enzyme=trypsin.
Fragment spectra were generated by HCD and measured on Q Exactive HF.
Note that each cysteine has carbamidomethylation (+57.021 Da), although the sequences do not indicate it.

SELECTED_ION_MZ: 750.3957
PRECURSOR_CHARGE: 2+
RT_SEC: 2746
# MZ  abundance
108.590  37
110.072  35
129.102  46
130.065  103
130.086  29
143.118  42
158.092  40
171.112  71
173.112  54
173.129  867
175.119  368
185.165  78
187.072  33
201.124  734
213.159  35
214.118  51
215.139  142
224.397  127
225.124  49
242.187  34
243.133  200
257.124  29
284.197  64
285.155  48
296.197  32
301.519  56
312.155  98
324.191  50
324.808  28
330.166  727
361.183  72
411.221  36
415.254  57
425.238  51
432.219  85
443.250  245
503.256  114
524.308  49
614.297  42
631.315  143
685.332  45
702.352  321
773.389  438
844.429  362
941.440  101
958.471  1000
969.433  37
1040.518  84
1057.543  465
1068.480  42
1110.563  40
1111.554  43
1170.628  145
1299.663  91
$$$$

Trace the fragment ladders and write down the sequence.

Taking the precursor at m/z 750.3957 with its charge of 2+, we get a neutral mass of 1498.777 Da.

Start at 19.018 (water plus a proton) and follow the y series from the C-terminus:
y1 175.119: +156.101 = R
y ion 361.183: +186.064 = a gap consistent with W, or A + D, or E + G
y ion 432.219: +71.036 = A
y ion 503.256: +71.037 = A
y ion 631.315: +128.059 = Q
y ion 702.352: +71.037 = A
y ion 773.389: +71.037 = A
y ion 844.429: +71.040 = A
y ion 958.471: +114.042 = N
y ion 1057.543: +99.072 = V
y ion 1170.628: +113.085 = L/I
y ion 1299.663: +129.035 = E
Final y -> MH+: 200.12 = a gap consistent with L/I + S, or T + V

From a start of one proton (1.007), the b ions read from the N-terminal end:
b2 201.124: +200.117 = a gap consistent with L/I + S, or T + V
b3 330.166: +129.042 = E
b4 443.250: +113.084 = L/I

From these steps alone: [200.117]ELVNAAAQAA[186.064]R. L stands for leucine or isoleucine, which have the same mass.

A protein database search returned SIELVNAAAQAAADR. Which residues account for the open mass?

Gap 200.117 -> SI (200.116)
Gap 186.064 -> AD (186.064)
Total: 1498.774 Da calculated, 1498.777 Da from the precursor.

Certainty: 0.99
What each peak is: 158.092 [y1-NH3], 173.129 [a2], 175.119 [y1], 185.165 [int LV-CO], 187.072 [int AD], 201.124 [b2], 213.159 [int LV], 214.118 [int VN], 215.139 [int IE-CO], 225.124 [int IE-H2O], 243.133 [int IE], 257.124 [int NAA], 285.155 [int VNA], 312.155 [b3-H2O], 330.166 [b3], 361.183 [y3], 415.254 [a4], 425.238 [b4-H2O], 432.219 [y4], 443.250 [b4], 503.256 [y5], 524.308 [b5-H2O], 631.315 [y6], 685.332 [y7-NH3], 702.352 [y7], 773.389 [y8], 844.429 [y9], 941.440 [y10-NH3], 958.471 [y10], 1040.518 [y11-NH3], 1057.543 [y11], 1170.628 [y12], 1299.663 [y13]